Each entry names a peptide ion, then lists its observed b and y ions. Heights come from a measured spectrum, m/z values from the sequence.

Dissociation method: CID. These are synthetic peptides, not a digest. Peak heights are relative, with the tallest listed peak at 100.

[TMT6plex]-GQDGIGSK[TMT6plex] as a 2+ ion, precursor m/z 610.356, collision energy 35
287.192 6 b1
345.721 2 y5++
376.276 11 y1
415.250 6 b2
463.308 5 y2
520.329 17 y3
530.277 100 b3
587.299 18 b4
633.413 2 y4
690.435 96 y5
700.383 10 b5
757.404 3 b6
805.462 7 y6
844.436 3 b7
933.520 2 y7

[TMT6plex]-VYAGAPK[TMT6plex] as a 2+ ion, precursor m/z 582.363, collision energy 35
301.197 27 y4++
329.239 47 b1
376.276 17 y1
473.328 100 y2
492.302 35 b2
544.366 9 y3
563.339 41 b3
601.387 43 y4
620.361 21 b4
672.424 38 y5
691.398 68 b5
788.450 2 b6
835.488 81 y6

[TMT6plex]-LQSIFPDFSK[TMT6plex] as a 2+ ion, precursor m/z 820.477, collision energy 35
343.254 18 b1
376.276 24 y1
463.308 10 y2
471.313 17 b2
541.808 1 y7++
558.345 41 b3
610.376 100 y3
649.353 2 y9++
671.429 59 b4
725.403 13 y4
822.456 1 y5
969.524 52 y6
1030.577 62 b7
1082.608 12 y7
1169.640 17 y8
1177.646 4 b8
1264.677 5 b9
1297.699 10 y9

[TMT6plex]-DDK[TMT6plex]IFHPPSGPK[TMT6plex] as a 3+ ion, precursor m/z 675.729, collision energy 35
237.168 1 y2++
345.197 3 b1
357.721 7 y5++
376.276 6 y1
406.247 100 y6++
409.245 1 b3++
460.224 12 b2
465.787 4 b4++
473.328 8 y2
474.777 4 y7++
530.350 9 y3
539.321 16 b5++
548.311 3 y8++
604.853 1 y9++
607.850 93 b6++
617.382 14 y4
656.377 16 b7++
704.903 2 b8++
714.435 17 y5
748.419 2 b9++
776.930 3 b10++
783.482 16 y10++
811.488 41 y6
817.482 2 b3
825.456 2 b11++
840.995 10 y11++
930.566 3 b4
948.546 1 y7
1077.635 8 b5
1214.693 28 b6

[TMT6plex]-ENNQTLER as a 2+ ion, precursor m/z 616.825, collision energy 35
175.119 8 y1
259.650 2 y4++
304.162 8 y2
359.213 37 b1
380.701 1 y6++
417.246 8 y3
473.256 20 b2
518.293 15 y4
587.299 27 b3
646.352 8 y5
715.357 30 b4
760.395 15 y6
816.405 42 b5
874.438 49 y7
929.489 50 b6
1058.532 100 b7

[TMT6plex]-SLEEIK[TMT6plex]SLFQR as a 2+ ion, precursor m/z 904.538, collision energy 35
303.178 4 y2
317.202 20 b1
430.286 20 b2
450.246 11 y3
504.314 3 y6++
559.329 42 b3
560.856 24 y7++
563.330 10 y4
579.860 15 b6++
623.376 16 b7++
625.377 29 y8++
650.362 34 y5
679.918 32 b8++
688.371 66 b4
689.898 9 y9++
746.440 21 y10++
753.453 45 b9++
801.456 28 b5
817.482 100 b10++
1007.620 44 y6
1120.704 56 y7
1158.714 31 b6
1245.745 13 b7
1249.747 42 y8
1358.830 12 b8
1378.789 25 y9
1491.873 19 y10
1505.898 13 b9
1633.957 37 b10

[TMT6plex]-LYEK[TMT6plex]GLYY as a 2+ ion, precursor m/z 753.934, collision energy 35
343.254 12 b1
345.145 1 y2
496.813 16 b4++
506.318 7 b2
525.323 33 b5++
581.865 66 b6++
582.811 24 y7++
635.360 16 b3
663.397 100 b7++
872.508 17 y5
992.618 1 b4
1001.551 9 y6
1049.640 2 b5
1162.724 3 b6
1164.614 21 y7

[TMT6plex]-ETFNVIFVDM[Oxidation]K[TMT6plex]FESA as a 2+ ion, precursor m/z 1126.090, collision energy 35
359.213 7 b1
460.260 8 b2
536.763 1 y7++
586.297 2 y8++
607.329 16 b3
716.373 2 y10++
721.372 49 b4
765.907 2 y11++
810.456 14 y5
820.440 81 b5
822.929 4 y12++
896.463 4 y13++
899.994 17 b11++
933.524 80 b6
946.987 1 y14++
957.491 66 y6
973.529 17 b12++
1038.050 100 b13++
1072.518 55 y7
1080.593 39 b7
1081.566 67 b14++
1171.587 18 y8
1179.661 32 b8
1294.688 89 b9
1318.655 41 y9
1431.739 26 y10
1441.724 5 b10
1530.807 7 y11
1644.850 4 y12
1791.919 4 y13
1892.967 5 y14

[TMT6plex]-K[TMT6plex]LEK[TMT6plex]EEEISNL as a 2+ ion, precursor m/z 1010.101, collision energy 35
587.428 7 b1
658.431 12 b5++
700.512 4 b2
722.953 28 b6++
787.474 81 b7++
829.555 18 b3
844.016 42 b8++
887.532 23 b9++
944.553 100 b10++
1186.813 2 b4
1190.647 8 y8
1315.855 2 b5
1319.689 1 y9
1432.773 5 y10
1444.898 1 b6
1573.940 1 b7
1687.025 1 b8

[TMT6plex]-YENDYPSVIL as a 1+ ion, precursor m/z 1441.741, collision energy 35
522.276 6 b2
636.319 6 b3
751.346 100 b4
914.409 74 b5
1011.462 5 b6
1098.494 15 b7
1197.562 59 b8
1310.647 79 b9

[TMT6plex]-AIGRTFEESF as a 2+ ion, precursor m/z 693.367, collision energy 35
253.118 5 y2
301.207 19 b1
364.734 4 b5++
382.161 1 y3
414.291 17 b2
438.269 6 b6++
458.214 3 y7++
471.313 9 b3
502.790 53 b7++
511.203 1 y4
543.267 1 y9++
567.311 100 b8++
610.827 82 b9++
627.414 5 b4
658.272 1 y5
728.462 2 b5
875.530 2 b6
915.421 2 y7
972.442 18 y8
1004.573 7 b7
1085.526 21 y9
1133.615 7 b8
1220.647 2 b9

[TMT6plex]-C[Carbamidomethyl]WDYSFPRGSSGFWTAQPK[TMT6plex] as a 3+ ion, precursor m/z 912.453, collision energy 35
301.197 2 y3++
376.276 14 y1
390.201 6 b1
473.328 42 y2
576.280 3 b2
582.324 2 y8++
601.387 5 y3
669.356 3 y10++
671.316 7 b8++
672.424 8 y4
691.307 54 b3
697.867 15 y11++
699.827 3 b9++
743.343 2 b10++
773.472 10 y5
775.917 5 y12++
786.859 2 b11++
815.370 8 b12++
824.444 19 y13++
854.370 8 b4
888.904 13 b13++
897.978 27 y14++
941.402 8 b5
959.551 8 y6
981.943 8 b14++
1023.026 100 y16++
1032.467 13 b15++
1067.986 14 b16++
1080.539 8 y17++
1088.471 11 b6
1106.620 2 y7
1132.015 47 b17++
1163.641 4 y8
1173.579 20 y18++
1180.541 3 b18++
1185.524 2 b7
1250.673 3 y9
1337.705 1 y10
1341.625 1 b8
1394.727 3 y11
1572.710 4 b11

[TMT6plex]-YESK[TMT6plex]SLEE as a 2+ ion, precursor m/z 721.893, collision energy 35
393.234 9 b1
483.787 15 b4++
522.276 18 b2
527.303 28 b5++
583.845 40 b6++
609.308 4 b3
648.366 100 b7++
834.477 4 y5
921.509 20 y6
966.566 1 b4
1050.552 13 y7

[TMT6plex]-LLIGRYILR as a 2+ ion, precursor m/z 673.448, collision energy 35
288.203 6 y2
343.254 30 b1
391.776 8 b5++
401.287 4 y3
445.782 1 y7++
456.338 37 b2
473.308 16 b6++
502.324 7 y8++
529.850 25 b7++
564.350 22 y4
569.422 23 b3
586.392 61 b8++
626.444 9 b4
720.452 4 y5
777.473 14 y6
782.545 10 b5
890.557 11 y7
945.608 3 b6
1003.641 15 y8
1058.692 16 b7
1171.776 100 b8